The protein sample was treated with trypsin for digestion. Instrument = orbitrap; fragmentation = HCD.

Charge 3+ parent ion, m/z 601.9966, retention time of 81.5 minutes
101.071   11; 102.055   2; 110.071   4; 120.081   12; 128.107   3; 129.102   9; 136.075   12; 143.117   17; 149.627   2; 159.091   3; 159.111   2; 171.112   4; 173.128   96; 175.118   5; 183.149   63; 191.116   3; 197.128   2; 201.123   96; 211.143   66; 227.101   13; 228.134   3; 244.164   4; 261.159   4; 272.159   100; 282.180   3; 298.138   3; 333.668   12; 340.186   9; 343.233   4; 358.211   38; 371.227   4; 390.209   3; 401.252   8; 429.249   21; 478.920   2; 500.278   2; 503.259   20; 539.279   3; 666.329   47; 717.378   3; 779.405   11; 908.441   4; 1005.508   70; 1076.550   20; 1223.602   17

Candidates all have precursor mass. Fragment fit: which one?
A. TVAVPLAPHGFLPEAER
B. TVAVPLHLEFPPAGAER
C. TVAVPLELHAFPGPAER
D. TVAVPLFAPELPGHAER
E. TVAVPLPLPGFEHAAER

Answer D: TVAVPLFAPELPGHAER. Matched b and y ions: 6 for A, 7 for B, 6 for C, 13 for D and 6 for E.

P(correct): 0.99
Ions assigned: 175.118 is y1 | 666.329 is y6 | 333.668 is y6++ | 779.405 is y7 | 390.209 is y7++ | 1005.508 is y9 | 503.259 is y9++ | 1076.550 is y10 | 1223.602 is y11 | 717.378 is y13++ | 201.123 is b2 | 272.159 is b3 | 371.227 is b4 | 173.128 is a2 | 244.164 is a3 | 343.233 is a4 | 143.117 is internal VA-CO | 171.112 is internal VA | 183.149 is internal PL-CO | 197.128 is internal VP | 211.143 is internal PL | 227.101 is internal PE | 261.159 is internal LF | 298.138 is internal APE | 340.186 is internal PEL | 358.211 is internal PLF | 429.249 is internal PLFA | 102.055 is Imm-E | 110.071 is Imm-H | 120.081 is Imm-F